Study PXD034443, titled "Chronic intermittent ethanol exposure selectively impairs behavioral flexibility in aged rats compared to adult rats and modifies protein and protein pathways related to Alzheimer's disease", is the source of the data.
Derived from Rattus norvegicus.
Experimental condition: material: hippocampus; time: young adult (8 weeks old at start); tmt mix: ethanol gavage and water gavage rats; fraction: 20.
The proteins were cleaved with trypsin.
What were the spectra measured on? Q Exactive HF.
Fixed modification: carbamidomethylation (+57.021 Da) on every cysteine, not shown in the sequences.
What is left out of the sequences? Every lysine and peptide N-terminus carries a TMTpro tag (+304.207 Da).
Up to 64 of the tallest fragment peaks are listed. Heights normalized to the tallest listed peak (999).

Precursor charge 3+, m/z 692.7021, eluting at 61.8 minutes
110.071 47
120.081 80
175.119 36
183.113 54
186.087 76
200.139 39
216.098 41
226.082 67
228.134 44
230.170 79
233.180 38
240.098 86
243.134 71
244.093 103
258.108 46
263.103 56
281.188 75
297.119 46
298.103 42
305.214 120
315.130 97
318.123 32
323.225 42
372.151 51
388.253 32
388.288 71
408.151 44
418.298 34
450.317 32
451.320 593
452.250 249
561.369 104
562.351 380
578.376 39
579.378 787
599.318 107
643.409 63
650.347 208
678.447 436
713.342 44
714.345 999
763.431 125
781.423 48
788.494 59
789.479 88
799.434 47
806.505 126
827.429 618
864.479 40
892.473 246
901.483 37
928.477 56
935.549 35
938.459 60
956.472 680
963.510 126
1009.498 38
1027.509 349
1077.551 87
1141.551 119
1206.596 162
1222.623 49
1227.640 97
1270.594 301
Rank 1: M[Oxidation]FDLEANEQVQK
How sure: high, 99%
Modified residues: oxidation on M1; Calculated mass: 2075.0854 Da; Intensity explained: 88%; Bond coverage: 11 of 11; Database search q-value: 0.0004; Source protein: A-type potassium channel modulatory protein DPP6 (Dpp6, P46101); Location: 567-578; Order taken from the database: none
Ions assigned:
ion	m/z
imm(F)	120.081
internal AN	186.087
internal QV-CO	200.139
internal NE-CO	216.098
internal NE-H2O	226.082
internal QV	228.134
internal EQ-H2O	240.098
internal LE	243.134
internal NE	244.093
internal EQ	258.108
internal FD	263.103
internal EAN-H2O	297.119
cleaved tag	305.214
internal EAN	315.130
internal NEQ	372.151
y1	451.320
b1	452.250
y2-H2O	561.369
y2-NH3	562.351
y2	579.378
b2	599.318
b3-CH4SO	650.347
y3	678.447
b3	714.345
b4-CH4SO	763.431
y4-H2O	788.494
y4-NH3	789.479
a4	799.434
y4	806.505
b4	827.429
b5-CH4SO	892.473
a5	928.477
y5	935.549
b5-H2O	938.459
b5	956.472
b6-CH4SO	963.510
b6-H2O	1009.498
b6	1027.509
b7-CH4SO	1077.551
b7	1141.551
b8-CH4SO	1206.596
b8	1270.594